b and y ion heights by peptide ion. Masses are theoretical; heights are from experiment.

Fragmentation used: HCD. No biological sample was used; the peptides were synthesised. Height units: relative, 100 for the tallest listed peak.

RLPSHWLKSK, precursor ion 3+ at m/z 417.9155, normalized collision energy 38
147.113,24.0 "y1";
234.145,61.0 "y2";
270.192,41.0 "b2";
296.172,14.0 "b5^2+";
362.240,26.0 "y3";
367.245,3.0 "b3";
389.211,15.0 "b6^2+";
399.735,2.0 "y6^2+";
445.753,4.0 "b7^2+";
454.277,100.0 "b4";
475.324,19.0 "y4";
553.317,2.0 "b9^2+";
591.336,91.0 "b5";
661.403,11.0 "y5";
777.415,7.0 "b6";
890.500,3.0 "b7"

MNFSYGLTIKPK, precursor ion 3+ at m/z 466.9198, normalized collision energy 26
147.113,5.0 "y1";
243.176,3.0 "y4^2+";
244.166,71.0 "y2";
246.091,72.0 "b2";
293.700,27.0 "y5^2+";
350.242,7.0 "y6^2+";
372.261,36.0 "y3";
378.753,11.0 "y7^2+";
393.159,10.0 "b3";
460.284,46.0 "y8^2+";
480.191,6.0 "b4";
485.345,39.0 "y4";
503.800,52.0 "y9^2+";
577.334,98.0 "y10^2+";
586.392,100.0 "y5";
634.356,71.0 "y11^2+";
699.476,18.0 "y6";
700.276,12.0 "b6";
756.498,69.0 "y7";
919.561,34.0 "y8";
1006.593,44.0 "y9"

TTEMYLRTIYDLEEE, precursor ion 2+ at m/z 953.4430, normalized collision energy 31
148.060,39.0 "y1";
203.103,18.2 "b2";
277.103,24.7 "y2";
332.145,20.8 "b3";
406.146,10.4 "y3";
463.186,7.8 "b4";
498.745,6.5 "b8^2+";
519.230,5.2 "y4";
555.287,3.9 "b9^2+";
626.249,3.9 "b5";
694.332,18.2 "b11^2+";
739.333,2.6 "b6";
750.874,2.6 "b12^2+";
895.434,19.5 "b7";
996.482,18.2 "b8";
1109.566,44.2 "b9";
1167.553,19.5 "y9";
1272.629,40.3 "b10";
1280.637,14.3 "y10";
1387.656,100.0 "b11";
1443.700,11.7 "y11";
1500.740,32.5 "b12";
1574.741,3.9 "y12";
1629.783,37.7 "b13"

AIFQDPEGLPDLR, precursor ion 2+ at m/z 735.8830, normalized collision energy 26
175.119,4.0 "y1";
185.128,21.0 "b2";
288.203,30.0 "y2";
332.197,18.0 "b3";
403.230,2.0 "y3";
448.745,10.0 "y8^2+";
460.255,8.0 "b4";
500.283,58.0 "y4";
506.259,5.0 "y9^2+";
570.288,8.0 "y10^2+";
575.282,29.0 "b5";
613.367,4.0 "y5";
643.822,34.0 "y11^2+";
670.388,12.0 "y6";
700.364,1.0 "y12^2+";
799.431,4.0 "y7";
801.378,2.0 "b7";
858.399,3.0 "b8";
896.484,100.0 "y8";
971.483,12.0 "b9";
1011.511,36.0 "y9";
1139.569,12.0 "y10";
1286.638,8.0 "y11"

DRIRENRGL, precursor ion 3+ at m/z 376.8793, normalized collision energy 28
271.164,28.6 "b4^2+";
272.135,42.9 "b2";
335.685,14.3 "b5^2+";
372.709,57.2 "y6^2+";
429.251,100.0 "y7^2+";
459.267,42.9 "y4";
588.310,42.9 "y5"

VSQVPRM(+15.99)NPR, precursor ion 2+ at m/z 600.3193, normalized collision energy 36
175.119,37.1 "y1";
187.108,17.1 "b2";
272.172,48.6 "y2";
315.166,100.0 "b3";
386.215,14.3 "y3";
393.706,17.1 "y6^2+";
414.235,34.3 "b4";
443.240,2.9 "y7^2+";
550.785,14.3 "y9^2+";
667.389,14.3 "b6";
786.404,11.4 "y6";
928.467,17.1 "b8"

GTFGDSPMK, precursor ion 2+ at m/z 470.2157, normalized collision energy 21
147.113,6.0 "y1";
159.076,30.0 "b2";
278.153,1.0 "y2";
289.136,3.0 "y5^2+";
363.166,2.0 "b4";
375.206,6.0 "y3";
391.181,100.0 "y7^2+";
441.705,6.0 "y8^2+";
462.238,11.0 "y4";
478.193,1.0 "b5";
565.225,1.0 "b6";
577.265,13.0 "y5";
634.286,77.0 "y6";
781.355,92.0 "y7"

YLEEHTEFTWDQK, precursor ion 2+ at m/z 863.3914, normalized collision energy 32
147.113,52.3 "y1";
275.171,100.0 "y2";
277.155,86.1 "b2";
390.198,61.5 "y3";
406.197,29.2 "b3";
535.240,13.8 "b4";
575.756,1.5 "b9^2+";
576.278,43.1 "y4";
596.275,38.5 "y9^2+";
660.796,13.8 "y10^2+";
672.299,52.3 "b5";
677.325,44.6 "y5";
725.318,29.2 "y11^2+";
773.346,46.1 "b6";
781.860,27.7 "y12^2+";
824.394,43.1 "y6";
902.389,43.1 "b7";
953.436,36.9 "y7";
1049.457,36.9 "b8";
1054.484,89.2 "y8";
1150.505,32.3 "b9";
1191.543,52.3 "y9";
1320.585,23.1 "y10";
1336.584,9.2 "b10";
1449.628,29.2 "y11";
1451.611,52.3 "b11";
1579.670,9.2 "b12"

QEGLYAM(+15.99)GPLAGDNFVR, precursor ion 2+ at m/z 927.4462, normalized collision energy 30
175.119,13.0 "y1";
258.108,17.0 "b2";
274.187,5.0 "y2";
315.130,24.0 "b3";
421.256,5.0 "y3";
428.214,13.0 "b4";
494.764,3.0 "y9^2+";
535.299,39.0 "y4";
591.277,4.0 "b5";
596.793,4.0 "y11^2+";
632.311,3.0 "y12^2+";
650.326,6.0 "y5";
662.314,3.0 "b6";
707.347,45.0 "y6";
713.843,2.0 "y13^2+";
770.385,1.0 "y14^2+";
778.384,28.0 "y7";
891.468,5.0 "y8";
988.521,41.0 "y9";
1045.542,100.0 "y10";
1192.578,25.0 "y11";
1263.615,31.0 "y12";
1426.678,20.0 "y13";
1596.784,4.0 "y15"

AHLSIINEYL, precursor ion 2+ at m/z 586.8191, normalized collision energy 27
132.102,17.0 "y1";
209.103,5.0 "b2";
295.165,33.0 "y2";
318.197,2.0 "b6^2+";
322.187,7.0 "b3";
375.219,4.0 "b7^2+";
409.219,7.0 "b4";
439.740,13.0 "b8^2+";
522.303,17.0 "b5";
538.251,1.0 "y4";
635.388,30.0 "b6";
749.430,30.0 "b7";
878.473,100.0 "b8";
1041.536,17.0 "b9"

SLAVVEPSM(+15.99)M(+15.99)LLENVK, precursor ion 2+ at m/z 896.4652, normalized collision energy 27
147.113,5.0 "y1";
201.123,22.0 "b2";
246.181,3.0 "y2";
272.160,84.0 "b3";
360.224,9.0 "y3";
371.229,71.0 "b4";
470.297,23.0 "b5";
489.267,9.0 "y4";
548.772,2.0 "y9^2+";
597.299,41.0 "y10^2+";
599.340,15.0 "b6";
602.351,8.0 "y5";
661.820,5.0 "y11^2+";
711.354,3.0 "y12^2+";
715.435,4.0 "y6";
760.889,3.0 "y13^2+";
796.407,2.0 "y14^2+";
862.470,3.0 "y7";
1009.506,2.0 "y8";
1096.538,4.0 "y9";
1193.590,100.0 "y10";
1303.664,1.0 "b12";
1322.633,45.0 "y11";
1421.701,30.0 "y12";
1520.770,3.0 "y13"

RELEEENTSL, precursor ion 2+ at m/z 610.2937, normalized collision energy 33
132.102,27.0 "y1";
219.134,53.0 "y2";
286.151,7.0 "b2";
320.182,4.0 "y3";
329.164,1.0 "b5^2+";
393.685,1.0 "b6^2+";
399.235,23.0 "b3";
450.707,1.0 "b7^2+";
501.230,21.0 "b8^2+";
528.278,47.0 "b4";
657.320,67.0 "b5";
786.363,100.0 "b6";
900.406,90.0 "b7";
1001.453,32.0 "b8";
1088.485,15.0 "b9"